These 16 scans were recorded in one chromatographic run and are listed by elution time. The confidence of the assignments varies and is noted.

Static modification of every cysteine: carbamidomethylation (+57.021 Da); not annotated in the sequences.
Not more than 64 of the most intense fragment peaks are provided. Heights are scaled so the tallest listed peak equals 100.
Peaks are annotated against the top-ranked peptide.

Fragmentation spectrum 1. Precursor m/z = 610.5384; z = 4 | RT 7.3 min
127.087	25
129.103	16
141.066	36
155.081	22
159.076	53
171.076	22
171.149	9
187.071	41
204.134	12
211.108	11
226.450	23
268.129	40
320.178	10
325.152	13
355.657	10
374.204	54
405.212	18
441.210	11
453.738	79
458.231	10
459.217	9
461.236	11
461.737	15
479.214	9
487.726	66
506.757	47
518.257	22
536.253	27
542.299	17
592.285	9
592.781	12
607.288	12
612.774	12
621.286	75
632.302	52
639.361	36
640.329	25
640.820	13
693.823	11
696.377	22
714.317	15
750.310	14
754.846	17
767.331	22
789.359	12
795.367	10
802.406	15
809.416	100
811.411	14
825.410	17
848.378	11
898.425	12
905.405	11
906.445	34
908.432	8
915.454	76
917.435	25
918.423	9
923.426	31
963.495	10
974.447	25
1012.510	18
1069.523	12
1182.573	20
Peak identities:
204.134 → y(2)
374.204 → y(4)
461.236 → y(5)
518.257 → y(6)
632.302 → y(7)
802.406 → y(9)
915.454 → y(10)
458.231 → y(10)²⁺
1012.510 → y(11)
506.757 → y(11)²⁺
1069.523 → y(12)
1182.573 → y(13)
187.071 → b(2)
714.317 → b(16)²⁺
129.103 → y(1)-H2O
898.425 → y(10)-NH3
479.214 → b(11)-H2O²⁺
159.076 → a(2)
268.129 → internal P[+15.9949]GP
325.152 → internal GPP[+15.9949]G
Candidate: GEP[+15.9949]GPQGHAGAQGPP[+15.9949]GPP[+15.9949]GINGSP[+15.9949]GGK [very weak, 35%]

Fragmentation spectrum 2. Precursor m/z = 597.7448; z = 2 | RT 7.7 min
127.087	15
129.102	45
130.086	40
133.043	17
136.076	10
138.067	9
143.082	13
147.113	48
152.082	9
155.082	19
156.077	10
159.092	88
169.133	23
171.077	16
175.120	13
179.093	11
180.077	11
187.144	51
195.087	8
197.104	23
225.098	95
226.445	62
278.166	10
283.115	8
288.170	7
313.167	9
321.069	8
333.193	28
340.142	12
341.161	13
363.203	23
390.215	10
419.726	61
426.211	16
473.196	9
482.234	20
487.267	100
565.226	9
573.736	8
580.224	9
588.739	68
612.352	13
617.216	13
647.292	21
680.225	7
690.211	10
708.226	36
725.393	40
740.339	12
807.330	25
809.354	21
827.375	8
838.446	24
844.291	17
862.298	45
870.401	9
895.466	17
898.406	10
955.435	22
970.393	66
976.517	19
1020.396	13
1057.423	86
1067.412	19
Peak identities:
147.113 → y(1)
333.193 → y(2)
390.215 → y(3)
487.267 → y(4)
647.292 → y(5)
807.330 → y(6)
970.393 → y(7)
1057.423 → y(8)
225.098 → b(2)
708.226 → b(5)
862.298 → b(7)
129.102 → y(1)-H2O
130.086 → y(1)-NH3
690.211 → b(5)-H2O
844.291 → b(7)-H2O
197.104 → a(2)
680.225 → a(5)
588.739 → precursor-H2O²⁺
127.087 → internal PG-CO
155.082 → internal PG
321.069 → internal CC
341.161 → internal PGW
133.043 → imm. C(cam)
136.076 → imm. Y
159.092 → imm. W
Candidate: HSYCCPGWK [very strong, 99%]
Mods: only the fixed ones; Calculated mass: 1193.4746 Da

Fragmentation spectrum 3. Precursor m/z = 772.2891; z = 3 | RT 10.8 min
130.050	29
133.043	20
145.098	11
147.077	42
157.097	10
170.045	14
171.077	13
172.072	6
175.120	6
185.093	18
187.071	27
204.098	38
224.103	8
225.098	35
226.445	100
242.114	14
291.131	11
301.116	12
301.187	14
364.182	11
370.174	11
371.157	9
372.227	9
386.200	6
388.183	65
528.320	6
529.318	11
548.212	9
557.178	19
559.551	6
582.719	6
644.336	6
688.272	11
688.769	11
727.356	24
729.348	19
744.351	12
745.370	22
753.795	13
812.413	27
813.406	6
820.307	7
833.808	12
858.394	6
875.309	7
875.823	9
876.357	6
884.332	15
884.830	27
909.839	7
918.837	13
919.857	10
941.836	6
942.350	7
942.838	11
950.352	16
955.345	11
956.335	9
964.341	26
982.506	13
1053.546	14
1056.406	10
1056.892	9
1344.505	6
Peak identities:
147.077 → y(1)
204.098 → y(2)
291.131 → y(3)
388.183 → y(4)
548.212 → y(5)
225.098 → b(2)
557.178 → b(5)
582.719 → b(10)²⁺
688.272 → b(12)²⁺
753.795 → b(13)²⁺
833.808 → b(14)²⁺
884.332 → b(15)²⁺
964.341 → b(16)²⁺
130.050 → y(1)-NH3
187.071 → y(2)-NH3
370.174 → y(4)-H2O
371.157 → y(4)-NH3
875.823 → b(15)-NH3²⁺
955.345 → b(16)-H2O²⁺
157.097 → internal PS-CO
185.093 → internal PS
224.103 → internal PSG-H2O
242.114 → internal PSG
133.043 → imm. C(cam)
688.769 → b(12)²⁺ M+1
884.830 → b(15)²⁺ M+1
Candidate: HSCGDGFCSRPNMCTCPSGQ [very strong, 99%]
Mods: only the fixed ones; Calculated mass: 2313.8442 Da

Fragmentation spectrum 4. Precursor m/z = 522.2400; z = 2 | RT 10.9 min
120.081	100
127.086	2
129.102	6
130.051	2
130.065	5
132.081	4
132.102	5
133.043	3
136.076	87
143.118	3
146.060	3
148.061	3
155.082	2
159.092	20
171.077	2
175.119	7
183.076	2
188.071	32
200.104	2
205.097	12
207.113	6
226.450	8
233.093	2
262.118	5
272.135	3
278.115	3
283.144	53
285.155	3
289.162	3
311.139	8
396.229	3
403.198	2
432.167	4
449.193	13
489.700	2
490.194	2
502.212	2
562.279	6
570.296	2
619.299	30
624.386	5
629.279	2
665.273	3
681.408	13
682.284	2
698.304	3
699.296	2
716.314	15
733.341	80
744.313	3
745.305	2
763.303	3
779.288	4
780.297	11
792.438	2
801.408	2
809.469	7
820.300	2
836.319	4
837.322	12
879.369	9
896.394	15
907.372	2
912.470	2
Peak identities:
175.119 → y(1)
289.162 → y(2)
449.193 → y(3)
562.279 → y(4)
619.299 → y(5)
733.341 → y(6)
311.139 → b(2)
272.135 → y(2)-NH3
432.167 → y(3)-NH3
716.314 → y(6)-NH3
283.144 → a(2)
278.115 → internal YN
285.155 → internal NGL
120.081 → imm. F
133.043 → imm. C(cam)
136.076 → imm. Y
Candidate: FYNGLCNR [very strong, 99%]
Mods: only the fixed ones; Calculated mass: 1042.4654 Da

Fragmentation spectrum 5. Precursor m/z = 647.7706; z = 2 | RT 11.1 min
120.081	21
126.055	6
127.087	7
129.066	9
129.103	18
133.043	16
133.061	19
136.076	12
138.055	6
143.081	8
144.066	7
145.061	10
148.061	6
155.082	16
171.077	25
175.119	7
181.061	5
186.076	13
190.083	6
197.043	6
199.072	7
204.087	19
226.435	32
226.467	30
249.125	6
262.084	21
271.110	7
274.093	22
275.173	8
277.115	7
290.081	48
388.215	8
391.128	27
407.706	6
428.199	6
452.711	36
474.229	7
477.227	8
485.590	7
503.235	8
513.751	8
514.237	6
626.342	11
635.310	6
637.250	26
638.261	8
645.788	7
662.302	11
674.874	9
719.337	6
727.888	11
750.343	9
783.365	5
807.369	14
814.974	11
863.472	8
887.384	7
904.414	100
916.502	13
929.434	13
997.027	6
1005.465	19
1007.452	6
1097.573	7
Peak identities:
175.119 → y(1)
477.227 → y(4)
637.250 → y(5)
750.343 → y(6)
807.369 → y(7)
904.414 → y(8)
452.711 → y(8)²⁺
1005.465 → y(9)
503.235 → y(9)²⁺
290.081 → b(2)
391.128 → b(3)
887.384 → y(8)-NH3
133.043 → a(1)
262.084 → a(2)
428.199 → internal PGIC
Candidate: CETPGICMNGR [very strong, 99%]
Mods: only the fixed ones; Calculated mass: 1293.5264 Da

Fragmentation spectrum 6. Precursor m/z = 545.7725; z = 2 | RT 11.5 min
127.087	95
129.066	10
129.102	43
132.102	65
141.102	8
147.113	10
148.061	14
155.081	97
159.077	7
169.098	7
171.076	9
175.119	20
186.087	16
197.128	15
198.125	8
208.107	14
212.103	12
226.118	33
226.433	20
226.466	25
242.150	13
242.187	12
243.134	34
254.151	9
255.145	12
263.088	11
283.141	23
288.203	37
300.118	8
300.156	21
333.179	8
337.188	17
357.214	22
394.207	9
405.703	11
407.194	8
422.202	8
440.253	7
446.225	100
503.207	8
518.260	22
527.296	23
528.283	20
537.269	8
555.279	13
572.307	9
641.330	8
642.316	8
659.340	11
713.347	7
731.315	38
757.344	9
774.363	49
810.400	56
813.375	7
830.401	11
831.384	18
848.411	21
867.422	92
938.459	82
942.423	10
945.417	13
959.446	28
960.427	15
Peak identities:
132.102 → y(1)
242.187 → b(2)
357.214 → b(3)
572.307 → b(5)
659.340 → b(6)
774.363 → b(7)
831.384 → b(8)
959.446 → b(9)
242.150 → y(2)-H2O
243.134 → y(2)-NH3
300.156 → y(3)-NH3
945.417 → y(9)-NH3
440.253 → b(4)-H2O
555.279 → b(5)-NH3
641.330 → b(6)-H2O
642.316 → b(6)-NH3
757.344 → b(7)-NH3
813.375 → b(8)-H2O
407.194 → b(8)-H2O²⁺
942.423 → b(9)-NH3
Candidate: KLDTNSDGQL [very strong, 99%]
Mods: none; Calculated mass: 1089.5302 Da

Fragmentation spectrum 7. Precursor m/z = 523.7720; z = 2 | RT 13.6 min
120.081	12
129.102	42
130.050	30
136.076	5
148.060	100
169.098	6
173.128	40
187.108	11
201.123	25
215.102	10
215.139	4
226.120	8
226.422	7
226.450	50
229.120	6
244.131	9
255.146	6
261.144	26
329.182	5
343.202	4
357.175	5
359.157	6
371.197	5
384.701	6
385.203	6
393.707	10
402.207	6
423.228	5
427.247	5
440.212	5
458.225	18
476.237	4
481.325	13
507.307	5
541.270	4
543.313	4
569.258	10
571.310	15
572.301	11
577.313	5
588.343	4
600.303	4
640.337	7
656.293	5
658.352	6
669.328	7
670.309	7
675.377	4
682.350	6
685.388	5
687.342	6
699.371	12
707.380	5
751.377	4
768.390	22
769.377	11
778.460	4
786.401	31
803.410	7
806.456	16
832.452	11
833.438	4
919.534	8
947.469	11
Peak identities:
148.060 → y(1)
261.144 → y(2)
476.237 → y(4)
832.452 → y(7)
947.469 → y(8)
215.102 → b(2)
343.202 → b(3)
458.225 → b(4)
571.310 → b(5)
699.371 → b(6)
786.401 → b(7)
393.707 → b(7)²⁺
130.050 → y(1)-H2O
572.301 → y(5)-NH3
440.212 → b(4)-H2O
682.350 → b(6)-NH3
768.390 → b(7)-H2O
769.377 → b(7)-NH3
384.701 → b(7)-H2O²⁺
187.108 → a(2)
543.313 → a(5)
173.128 → internal SL-CO
201.123 → internal SL
229.120 → internal DL
244.131 → internal DK
329.182 → internal LQS
357.175 → internal DLQ
359.157 → internal DKD
Candidate: VDKDLQSLE [very strong, 99%]
Mods: none; Calculated mass: 1045.5292 Da

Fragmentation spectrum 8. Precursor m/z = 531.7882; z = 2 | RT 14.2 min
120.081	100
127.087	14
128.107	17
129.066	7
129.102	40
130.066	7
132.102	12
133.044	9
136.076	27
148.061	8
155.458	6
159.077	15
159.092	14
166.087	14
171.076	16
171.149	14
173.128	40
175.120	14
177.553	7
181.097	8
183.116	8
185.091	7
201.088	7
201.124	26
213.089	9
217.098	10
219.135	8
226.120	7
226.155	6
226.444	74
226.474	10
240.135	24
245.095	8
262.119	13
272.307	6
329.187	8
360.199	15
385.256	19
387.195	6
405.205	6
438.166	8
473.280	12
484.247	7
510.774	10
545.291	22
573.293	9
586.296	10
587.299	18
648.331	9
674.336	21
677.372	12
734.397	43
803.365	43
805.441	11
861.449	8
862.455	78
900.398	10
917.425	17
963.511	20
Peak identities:
175.120 → y(1)
360.199 → y(3)
473.280 → y(4)
677.372 → y(6)
734.397 → y(7)
805.441 → y(8)
862.455 → y(9)
963.511 → y(10)
201.124 → b(2)
329.187 → b(4)
183.116 → b(2)-H2O
240.135 → b(3)-H2O
173.128 → a(2)
262.119 → internal GGF
120.081 → imm. F
Candidate: VTGAGGFLGQR [very strong, 99%]
Mods: none; Calculated mass: 1061.5618 Da

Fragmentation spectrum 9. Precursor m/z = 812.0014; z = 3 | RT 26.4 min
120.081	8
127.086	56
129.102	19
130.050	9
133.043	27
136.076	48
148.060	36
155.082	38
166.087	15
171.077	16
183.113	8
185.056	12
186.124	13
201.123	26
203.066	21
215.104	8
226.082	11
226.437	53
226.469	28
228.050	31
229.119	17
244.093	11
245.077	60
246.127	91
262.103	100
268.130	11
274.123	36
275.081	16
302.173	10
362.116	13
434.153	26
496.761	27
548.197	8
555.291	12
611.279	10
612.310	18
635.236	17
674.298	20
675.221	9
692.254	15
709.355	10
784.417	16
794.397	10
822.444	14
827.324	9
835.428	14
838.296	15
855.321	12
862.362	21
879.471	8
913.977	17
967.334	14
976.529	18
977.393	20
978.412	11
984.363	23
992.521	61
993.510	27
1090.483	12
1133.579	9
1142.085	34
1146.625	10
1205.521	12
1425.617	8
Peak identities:
148.060 → y(1)
262.103 → y(2)
274.123 → b(2)
434.153 → b(3)
548.197 → b(4)
635.236 → b(5)
692.254 → b(6)
855.321 → b(7)
984.363 → b(8)
130.050 → y(1)-H2O
244.093 → y(2)-H2O
245.077 → y(2)-NH3
675.221 → b(6)-NH3
838.296 → b(7)-NH3
967.334 → b(8)-NH3
133.043 → a(1)
246.127 → a(2)
827.324 → a(7)
362.116 → internal CNS
136.076 → imm. Y
Candidate: CICNSGYEVDSTGKNCVDINE [strong, 90%]
Mods: only the fixed ones; Calculated mass: 2432.9883 Da

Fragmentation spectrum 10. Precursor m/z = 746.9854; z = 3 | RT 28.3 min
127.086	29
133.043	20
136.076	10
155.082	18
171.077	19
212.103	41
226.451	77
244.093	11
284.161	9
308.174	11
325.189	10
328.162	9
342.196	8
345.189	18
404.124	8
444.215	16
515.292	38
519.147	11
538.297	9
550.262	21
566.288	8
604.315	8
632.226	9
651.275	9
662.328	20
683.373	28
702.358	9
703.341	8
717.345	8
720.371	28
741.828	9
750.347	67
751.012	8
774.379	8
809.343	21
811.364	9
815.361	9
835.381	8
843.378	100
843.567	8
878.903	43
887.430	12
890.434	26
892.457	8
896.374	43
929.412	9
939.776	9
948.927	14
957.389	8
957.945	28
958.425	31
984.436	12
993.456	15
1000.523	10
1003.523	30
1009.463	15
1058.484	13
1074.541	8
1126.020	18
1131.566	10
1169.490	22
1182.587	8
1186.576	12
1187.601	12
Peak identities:
651.275 → y(5)
809.343 → y(7)
896.374 → y(8)
1009.463 → y(9)
1169.490 → y(10)
244.093 → b(2)
404.124 → b(3)
519.147 → b(4)
632.226 → b(5)
957.389 → b(8)
133.043 → imm. C(cam)
Candidate: NECDLNPNICLSGTCENTK [strong, 90%]
Mods: only the fixed ones; Calculated mass: 2237.9351 Da

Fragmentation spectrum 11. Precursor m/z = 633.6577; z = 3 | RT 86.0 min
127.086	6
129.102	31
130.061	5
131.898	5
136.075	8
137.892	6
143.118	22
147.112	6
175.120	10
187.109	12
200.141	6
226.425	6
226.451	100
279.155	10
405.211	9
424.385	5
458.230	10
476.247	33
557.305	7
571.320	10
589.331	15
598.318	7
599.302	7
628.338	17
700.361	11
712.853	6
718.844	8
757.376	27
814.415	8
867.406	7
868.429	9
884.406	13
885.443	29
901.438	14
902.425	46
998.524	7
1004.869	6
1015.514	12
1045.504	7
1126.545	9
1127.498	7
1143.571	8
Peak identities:
175.120 → y(1)
405.211 → y(3)
476.247 → y(4)
589.331 → y(5)
700.361 → y(6)
814.415 → y(7)
901.438 → y(8)
200.141 → b(2)
557.305 → b(5)
279.155 → b(5)²⁺
628.338 → b(6)
757.376 → b(7)
885.443 → b(8)
998.524 → b(9)
458.230 → y(4)-H2O
571.320 → y(5)-H2O
884.406 → y(8)-NH3
868.429 → b(8)-NH3
Candidate: KATQQAEQLSNE[-18.0106]LATER [moderate, 80%] / KATQQAEQLS[-18.0106]NELATER [very weak, 5%]
Too few site-determining ions to place the modification firmly.

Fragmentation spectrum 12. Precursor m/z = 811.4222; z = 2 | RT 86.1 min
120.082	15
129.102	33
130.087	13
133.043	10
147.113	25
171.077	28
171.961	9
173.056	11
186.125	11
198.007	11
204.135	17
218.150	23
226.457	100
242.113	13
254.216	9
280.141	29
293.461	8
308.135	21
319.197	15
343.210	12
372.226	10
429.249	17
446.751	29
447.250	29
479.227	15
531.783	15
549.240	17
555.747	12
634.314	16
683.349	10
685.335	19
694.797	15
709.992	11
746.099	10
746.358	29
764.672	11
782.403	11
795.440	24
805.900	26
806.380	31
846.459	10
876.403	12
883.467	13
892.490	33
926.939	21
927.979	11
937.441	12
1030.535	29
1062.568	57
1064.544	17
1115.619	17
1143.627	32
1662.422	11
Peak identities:
147.113 → y(1)
218.150 → y(2)
319.197 → y(3)
479.227 → y(4)
343.210 → b(3)
683.349 → b(7)
782.403 → b(8)
883.467 → b(9)
1030.535 → b(10)
1143.627 → b(11)
129.102 → y(1)-H2O
130.087 → y(1)-NH3
1115.619 → a(11)
120.082 → imm. F
133.043 → imm. C(cam)
Candidate: SVRPGADVTFICTAK [very strong, 99%]
Mods: only the fixed ones; Calculated mass: 1620.8294 Da

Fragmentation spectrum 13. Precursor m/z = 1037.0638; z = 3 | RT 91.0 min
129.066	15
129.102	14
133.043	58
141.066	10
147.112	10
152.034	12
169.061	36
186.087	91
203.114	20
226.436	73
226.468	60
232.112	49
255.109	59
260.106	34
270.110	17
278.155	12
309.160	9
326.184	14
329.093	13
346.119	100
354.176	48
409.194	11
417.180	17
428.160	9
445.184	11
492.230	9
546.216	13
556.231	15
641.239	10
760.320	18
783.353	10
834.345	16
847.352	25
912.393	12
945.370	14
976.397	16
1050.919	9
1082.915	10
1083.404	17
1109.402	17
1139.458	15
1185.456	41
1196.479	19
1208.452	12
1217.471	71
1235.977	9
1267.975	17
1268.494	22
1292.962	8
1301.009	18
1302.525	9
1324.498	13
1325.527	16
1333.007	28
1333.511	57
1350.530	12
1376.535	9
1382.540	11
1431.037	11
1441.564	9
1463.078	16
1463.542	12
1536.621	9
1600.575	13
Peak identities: no assignments
Candidate: unidentified

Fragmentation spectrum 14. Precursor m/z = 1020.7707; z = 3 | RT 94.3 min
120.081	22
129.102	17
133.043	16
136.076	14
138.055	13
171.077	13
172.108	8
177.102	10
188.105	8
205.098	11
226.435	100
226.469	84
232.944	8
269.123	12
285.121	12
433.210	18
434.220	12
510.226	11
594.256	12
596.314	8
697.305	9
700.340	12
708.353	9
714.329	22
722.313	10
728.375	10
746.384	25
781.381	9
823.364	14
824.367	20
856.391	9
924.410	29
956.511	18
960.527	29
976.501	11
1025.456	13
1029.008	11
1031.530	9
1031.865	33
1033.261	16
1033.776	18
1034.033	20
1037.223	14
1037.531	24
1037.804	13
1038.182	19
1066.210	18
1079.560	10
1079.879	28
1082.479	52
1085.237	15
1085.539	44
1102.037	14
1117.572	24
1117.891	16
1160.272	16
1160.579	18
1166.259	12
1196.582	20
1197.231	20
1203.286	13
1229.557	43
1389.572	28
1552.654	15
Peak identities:
434.220 → y(4)
594.256 → y(5)
722.313 → y(6)
823.364 → y(7)
924.410 → y(8)
1025.456 → y(9)
1082.479 → y(10)
1229.557 → y(11)
1389.572 → y(12)
1552.654 → y(13)
205.098 → b(2)
433.210 → b(4)
746.384 → b(7)
956.511 → b(9)
129.102 → y(1)-H2O
728.375 → b(7)-H2O
177.102 → a(2)
120.081 → imm. F
133.043 → imm. C(cam)
136.076 → imm. Y
824.367 → y(7) M+1
Candidate: FGLDAKNPLGCSSCYCFGTTTQCSEAK via the M+1 peak [very strong, 99%]
Mods: only the fixed ones; Calculated mass: 3058.2929 Da

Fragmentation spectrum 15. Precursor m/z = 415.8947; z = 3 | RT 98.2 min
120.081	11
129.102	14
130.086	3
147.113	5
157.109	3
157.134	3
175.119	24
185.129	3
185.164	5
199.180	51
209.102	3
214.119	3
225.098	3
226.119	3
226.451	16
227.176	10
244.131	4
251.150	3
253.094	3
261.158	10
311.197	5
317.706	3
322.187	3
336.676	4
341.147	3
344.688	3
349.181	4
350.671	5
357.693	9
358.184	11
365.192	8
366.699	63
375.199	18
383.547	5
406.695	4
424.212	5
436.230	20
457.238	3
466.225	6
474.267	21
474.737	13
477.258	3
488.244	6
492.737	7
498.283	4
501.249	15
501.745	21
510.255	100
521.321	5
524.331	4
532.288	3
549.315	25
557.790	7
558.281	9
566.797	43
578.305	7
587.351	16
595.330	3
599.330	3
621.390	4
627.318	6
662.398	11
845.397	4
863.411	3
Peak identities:
175.119 → y(1)
595.330 → y(4)
366.699 → y(5)²⁺
424.212 → y(6)²⁺
474.737 → y(7)²⁺
510.255 → y(8)²⁺
566.797 → y(9)²⁺
227.176 → b(2)
157.109 → y(1)-H2O
477.258 → y(3)-NH3
578.305 → y(4)-NH3
357.693 → y(5)-H2O²⁺
358.184 → y(5)-NH3²⁺
466.225 → y(7)-NH3²⁺
501.249 → y(8)-H2O²⁺
501.745 → y(8)-NH3²⁺
557.790 → y(9)-H2O²⁺
558.281 → y(9)-NH3²⁺
199.180 → a(2)
157.134 → internal IA-CO
185.129 → internal IA
225.098 → internal DH-CO
253.094 → internal DH
Candidate: IIATDHTYRR [very strong, 99%]
Mods: none; Calculated mass: 1244.6626 Da

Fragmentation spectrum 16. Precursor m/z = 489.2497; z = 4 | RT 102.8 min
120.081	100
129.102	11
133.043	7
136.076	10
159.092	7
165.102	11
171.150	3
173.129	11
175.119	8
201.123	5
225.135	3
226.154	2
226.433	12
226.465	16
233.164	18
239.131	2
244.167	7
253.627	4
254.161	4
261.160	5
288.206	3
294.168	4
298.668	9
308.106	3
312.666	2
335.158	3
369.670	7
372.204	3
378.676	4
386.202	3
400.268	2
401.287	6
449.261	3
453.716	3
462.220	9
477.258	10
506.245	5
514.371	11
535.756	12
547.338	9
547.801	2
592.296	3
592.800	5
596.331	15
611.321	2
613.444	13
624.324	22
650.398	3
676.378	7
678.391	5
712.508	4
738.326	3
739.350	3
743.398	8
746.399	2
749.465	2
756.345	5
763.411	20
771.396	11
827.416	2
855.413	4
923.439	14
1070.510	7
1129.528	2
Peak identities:
244.167 → y(2)
400.268 → y(3)
547.338 → y(4)
676.378 → y(5)
763.411 → y(6)
923.439 → y(7)
462.220 → y(7)²⁺
1070.510 → y(8)
535.756 → y(8)²⁺
592.296 → y(9)²⁺
254.161 → b(2)
477.258 → b(5)
239.131 → b(5)²⁺
624.324 → b(6)
312.666 → b(6)²⁺
771.396 → b(7)
386.202 → b(7)²⁺
129.102 → y(1)-H2O
226.154 → y(2)-H2O
453.716 → y(7)-NH3²⁺
449.261 → a(5)
596.331 → a(6)
743.398 → a(7)
233.164 → internal FL-CO
261.160 → internal FL
308.106 → internal FC
120.081 → imm. F
133.043 → imm. C(cam)
Candidate: RPPS[-18.0106]GFFLFCSEFRPK [strong, 85%]
Mods: dehydration on S4; Calculated mass: 1952.9720 Da

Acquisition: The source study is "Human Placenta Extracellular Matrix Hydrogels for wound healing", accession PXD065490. The analysed material came from Homo sapiens. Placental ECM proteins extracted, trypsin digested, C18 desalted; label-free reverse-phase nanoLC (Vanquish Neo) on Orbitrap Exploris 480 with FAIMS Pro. Sample conditions: material: decellularized placental extracellular matrix. Digestion protease: trypsin. The spectra were recorded on Orbitrap Exploris 480.